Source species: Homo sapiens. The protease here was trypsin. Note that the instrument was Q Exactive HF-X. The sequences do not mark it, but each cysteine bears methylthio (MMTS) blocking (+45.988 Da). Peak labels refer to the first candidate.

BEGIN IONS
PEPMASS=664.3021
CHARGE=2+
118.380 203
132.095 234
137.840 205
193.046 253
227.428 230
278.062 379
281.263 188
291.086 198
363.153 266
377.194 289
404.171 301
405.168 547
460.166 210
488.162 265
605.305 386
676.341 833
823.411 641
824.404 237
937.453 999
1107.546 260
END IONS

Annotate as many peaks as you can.
377.194 y(3), 605.305 y(5), 676.341 y(6), 823.411 y(7), 937.453 y(8), 1107.546 y(10), 278.062 b(3), 488.162 b(5)-17, 193.046 a(2)

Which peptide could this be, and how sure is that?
{"ACGLNFADLMAR": "99%"}